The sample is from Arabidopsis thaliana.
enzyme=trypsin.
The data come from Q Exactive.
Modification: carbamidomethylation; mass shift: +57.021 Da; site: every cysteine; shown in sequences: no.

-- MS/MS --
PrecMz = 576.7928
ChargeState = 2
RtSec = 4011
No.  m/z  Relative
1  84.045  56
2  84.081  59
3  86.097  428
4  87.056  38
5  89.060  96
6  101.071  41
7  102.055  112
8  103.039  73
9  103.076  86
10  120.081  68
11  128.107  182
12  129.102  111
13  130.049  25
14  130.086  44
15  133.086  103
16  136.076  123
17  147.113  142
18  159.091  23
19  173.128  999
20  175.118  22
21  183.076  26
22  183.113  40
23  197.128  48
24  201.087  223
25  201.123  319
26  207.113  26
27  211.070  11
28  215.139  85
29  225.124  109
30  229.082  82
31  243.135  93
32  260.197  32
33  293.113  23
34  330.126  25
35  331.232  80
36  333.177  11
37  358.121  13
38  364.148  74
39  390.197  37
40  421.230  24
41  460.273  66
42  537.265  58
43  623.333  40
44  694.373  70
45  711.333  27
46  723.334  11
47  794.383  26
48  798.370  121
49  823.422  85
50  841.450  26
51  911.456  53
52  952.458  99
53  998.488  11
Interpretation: SLEEAYEALK
Conf.: 99%
Modifications: none | Elemental formula: C51H81N11O19 | Theoretical neutral mass: 1151.5710 Da | Share of listed intensity explained: 73% | Order not fixed by the main ion series: S1-L2
Annotation:
84.05: immonium E-H2O
84.08: immonium K-NH3
86.10: immonium L/I
102.06: immonium E
129.10: y1-H2O
130.09: y1-NH3
136.08: immonium Y
147.11: y1
173.13: a2
183.08: internal EA-H2O
183.11: b2-H2O
201.09: internal EA
201.12: b2
215.14: internal LE-CO
225.12: internal LE-H2O
243.14: internal LE
260.20: y2
293.11: internal YE
330.13: internal EEA
331.23: y3
364.15: internal EAY
460.27: y4
623.33: y5
694.37: y6
823.42: y7
952.46: y8